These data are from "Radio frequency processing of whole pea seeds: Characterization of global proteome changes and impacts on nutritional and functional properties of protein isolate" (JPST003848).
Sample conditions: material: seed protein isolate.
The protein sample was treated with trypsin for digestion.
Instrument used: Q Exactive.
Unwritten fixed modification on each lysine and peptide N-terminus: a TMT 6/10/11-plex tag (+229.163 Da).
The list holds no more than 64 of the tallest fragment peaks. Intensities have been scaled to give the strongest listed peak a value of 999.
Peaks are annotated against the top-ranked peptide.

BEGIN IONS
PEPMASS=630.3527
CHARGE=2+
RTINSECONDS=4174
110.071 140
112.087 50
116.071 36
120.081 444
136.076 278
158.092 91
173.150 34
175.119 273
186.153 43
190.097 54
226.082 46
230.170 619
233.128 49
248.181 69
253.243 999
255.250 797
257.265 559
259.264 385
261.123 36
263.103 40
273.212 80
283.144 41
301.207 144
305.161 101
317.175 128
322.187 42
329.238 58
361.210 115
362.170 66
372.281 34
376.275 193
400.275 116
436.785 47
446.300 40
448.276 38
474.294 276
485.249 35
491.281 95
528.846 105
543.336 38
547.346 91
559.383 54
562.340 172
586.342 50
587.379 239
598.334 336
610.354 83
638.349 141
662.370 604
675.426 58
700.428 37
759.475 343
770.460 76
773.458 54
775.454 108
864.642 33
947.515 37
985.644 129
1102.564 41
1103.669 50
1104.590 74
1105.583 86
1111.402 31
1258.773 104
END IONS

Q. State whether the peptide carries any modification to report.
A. No reportable modification.

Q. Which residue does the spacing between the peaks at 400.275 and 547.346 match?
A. Here the gap is 147.071, a match for phenylalanine (F) with its residue mass of 147.068.

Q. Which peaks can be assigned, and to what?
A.
| m/z | ion |
|---|---|
| 175.12 | y1 |
| 322.19 | y2 |
| 485.25 | y3 |
| 598.33 | y4 |
| 301.21 | b1 |
| 400.28 | b2 |
| 547.35 | b3 |
| 662.37 | b4 |
| 775.45 | b5 |
| 158.09 | y1-NH3 |
| 305.16 | y2-NH3 |
| 273.21 | a1 |
| 372.28 | a2 |
| 362.17 | internal VFD |
| 112.09 | immonium R-NH3 |
| 120.08 | immonium F |
| 136.08 | immonium Y |
| 230.17 | whole tag |

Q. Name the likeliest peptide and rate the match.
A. AVFDLYFR
Confidence: high, 99%
Not ruled out: none close

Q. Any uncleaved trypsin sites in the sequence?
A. There are none.

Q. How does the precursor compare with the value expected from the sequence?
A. We calculate m/z 630.3529, so the error is -0.4 ppm.

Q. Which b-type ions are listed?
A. b1, b2, b3, b4 and b5.

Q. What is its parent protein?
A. Nicotinate phosphoribosyltransferase (KIW84_042641, A0A9D4XFS7, Pisum sativum), residues 51 to 58 (shared; other genes: 1).